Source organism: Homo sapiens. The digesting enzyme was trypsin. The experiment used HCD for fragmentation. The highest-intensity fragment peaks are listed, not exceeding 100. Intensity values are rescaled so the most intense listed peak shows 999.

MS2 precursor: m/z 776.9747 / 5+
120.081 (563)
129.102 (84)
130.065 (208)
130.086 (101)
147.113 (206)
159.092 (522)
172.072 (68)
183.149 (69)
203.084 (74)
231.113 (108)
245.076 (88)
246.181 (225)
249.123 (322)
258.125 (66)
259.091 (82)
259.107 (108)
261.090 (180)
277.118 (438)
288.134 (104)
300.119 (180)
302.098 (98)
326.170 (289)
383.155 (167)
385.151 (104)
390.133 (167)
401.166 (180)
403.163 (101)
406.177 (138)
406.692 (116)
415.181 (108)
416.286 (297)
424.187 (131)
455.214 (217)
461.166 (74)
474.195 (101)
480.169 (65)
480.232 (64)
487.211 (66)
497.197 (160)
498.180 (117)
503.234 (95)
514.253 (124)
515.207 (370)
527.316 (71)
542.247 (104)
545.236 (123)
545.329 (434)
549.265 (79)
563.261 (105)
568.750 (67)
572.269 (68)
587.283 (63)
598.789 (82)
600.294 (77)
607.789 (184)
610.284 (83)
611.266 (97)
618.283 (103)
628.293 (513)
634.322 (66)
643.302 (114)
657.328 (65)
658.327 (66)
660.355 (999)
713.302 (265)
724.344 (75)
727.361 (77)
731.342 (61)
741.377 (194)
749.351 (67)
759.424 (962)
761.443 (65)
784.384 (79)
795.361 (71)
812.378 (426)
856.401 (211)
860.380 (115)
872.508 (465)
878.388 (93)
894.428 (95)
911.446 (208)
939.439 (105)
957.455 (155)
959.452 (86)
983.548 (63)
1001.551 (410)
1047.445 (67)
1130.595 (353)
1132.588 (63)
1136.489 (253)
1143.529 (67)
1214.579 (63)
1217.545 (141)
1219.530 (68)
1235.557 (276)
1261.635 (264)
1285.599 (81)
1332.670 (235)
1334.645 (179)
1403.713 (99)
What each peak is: 147.11 y1; 246.18 y2; 416.29 y4; 545.33 y5; 660.36 y6; 759.42 y7; 872.51 y8; 1001.55 y9; 1130.60 y10; 1261.64 y11; 1332.67 y12; 1403.71 y13; 277.12 b2; 424.19 b3; 634.32 b5; 749.35 b6; 878.39 b7; 1136.49 b10; 1235.56 b11; 129.10 y1-H2O; 130.09 y1-NH3; 527.32 y5-H2O; 983.55 y9-H2O; 658.33 y12-NH3++; 894.43 y16-H2O++; 259.11 b2-H2O; 406.18 b3-H2O; 503.23 b4-H2O; 731.34 b6-H2O; 860.38 b7-H2O; 1217.55 b11-H2O; 249.12 a2; 172.07 int GN; 203.08 int AM; 245.08 int DE; 258.13 int WA; 259.09 int EE; 261.09 int ME; 288.13 int TW; 300.12 int PSD; 302.10 int DEG; 326.17 int PLD; 385.15 int DTW-H2O; 390.13 int MEE; 401.17 int PSDT; 403.16 int DTW; 415.18 int DEGL; 455.21 int PLDE; 461.17 int AMEE; 474.20 int DTWA; 515.21 int PSDTN; 542.25 int PLDES; 628.29 int PSDTNI; 120.08 immonium F; 159.09 immonium W
Top candidate: EFFPLDESGNVVPSDTNILDTWAAMEELVDEGLVK with an M+1 precursor
Match probability: 0.70
Could also be: EFFPLDESGNVVPSDTN[Deamidated]ILDTWAAMEELVDEGLVK (0.15)
The 1 Da shift has two readings: isotope or deamidation.
Source protein: Aldo-keto reductase family 1 member B1 (AKR1B1, P15121) | Location: 121-155 | Organism: Homo sapiens | Observed mass: 3879.837 Da (M+1 peak)